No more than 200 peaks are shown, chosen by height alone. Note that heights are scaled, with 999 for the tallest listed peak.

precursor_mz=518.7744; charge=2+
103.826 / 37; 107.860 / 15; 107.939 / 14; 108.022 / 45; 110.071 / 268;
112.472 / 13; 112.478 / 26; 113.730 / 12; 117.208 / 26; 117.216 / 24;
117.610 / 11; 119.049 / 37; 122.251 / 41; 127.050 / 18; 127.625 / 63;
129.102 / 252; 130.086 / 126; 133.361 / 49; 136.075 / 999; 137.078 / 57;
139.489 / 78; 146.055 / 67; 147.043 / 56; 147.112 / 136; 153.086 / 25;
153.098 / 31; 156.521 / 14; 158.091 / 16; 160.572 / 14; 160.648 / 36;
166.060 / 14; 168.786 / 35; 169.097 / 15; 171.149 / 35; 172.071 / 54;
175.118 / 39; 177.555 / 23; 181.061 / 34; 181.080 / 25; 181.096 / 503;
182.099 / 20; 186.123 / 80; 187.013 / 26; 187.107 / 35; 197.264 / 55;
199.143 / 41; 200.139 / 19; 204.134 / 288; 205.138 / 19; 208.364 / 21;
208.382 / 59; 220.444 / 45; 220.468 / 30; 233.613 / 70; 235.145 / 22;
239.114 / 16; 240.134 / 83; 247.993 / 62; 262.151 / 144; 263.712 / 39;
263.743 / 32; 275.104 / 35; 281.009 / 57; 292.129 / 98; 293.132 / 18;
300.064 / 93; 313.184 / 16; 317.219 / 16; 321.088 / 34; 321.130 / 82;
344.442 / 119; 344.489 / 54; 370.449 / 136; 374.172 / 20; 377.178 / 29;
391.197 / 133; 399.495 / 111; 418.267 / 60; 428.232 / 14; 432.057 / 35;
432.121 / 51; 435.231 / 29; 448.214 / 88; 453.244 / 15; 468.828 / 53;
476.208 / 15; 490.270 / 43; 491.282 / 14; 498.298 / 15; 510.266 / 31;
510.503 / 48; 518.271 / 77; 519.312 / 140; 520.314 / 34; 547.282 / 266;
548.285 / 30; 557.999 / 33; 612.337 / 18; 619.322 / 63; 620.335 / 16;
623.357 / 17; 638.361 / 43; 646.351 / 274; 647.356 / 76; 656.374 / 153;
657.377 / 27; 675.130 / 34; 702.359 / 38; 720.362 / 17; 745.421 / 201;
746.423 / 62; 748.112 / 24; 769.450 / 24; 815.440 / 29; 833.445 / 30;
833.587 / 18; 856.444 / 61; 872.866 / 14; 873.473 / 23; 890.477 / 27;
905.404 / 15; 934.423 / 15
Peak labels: 175.118 (y1); 262.151 (y2); 377.178 (y3); 448.214 (y4); 547.282 (y5); 646.351 (y6); 745.421 (y7); 873.473 (y8); 292.129 (b2); 391.197 (b3); 490.270 (b4); 158.091 (y1-NH3); 856.444 (y8-NH3); 275.104 (b2-NH3); 374.172 (b3-NH3); 510.266 (precursor-NH3^2); 136.075 (imm(Y)); 137.078 (imm(Y) iso1); 293.132 (b2 iso1); 548.285 (y5 iso1); 647.356 (y6 iso1); 746.423 (y7 iso1)
Putative peptide: YQVVVADSR - firm, 99%
Modified residues: none
Precursor error: -0.6 ppm
Explained intensity: 34%
Bonds covered: 8 of 8
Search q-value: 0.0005
Protein: Small ribosomal subunit protein bS16 (rpsP, P0A7T5)
Neutral mass: 1035.534 Da
Peptide ends: one end was not made by the enzyme

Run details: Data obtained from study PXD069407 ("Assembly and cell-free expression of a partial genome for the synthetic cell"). Sample details: material: cell-free expression reaction (PURE system); time: 16 h at 37 °C; extract: tryptic digest. enzyme=trypsin. Note that the instrument was Q Exactive.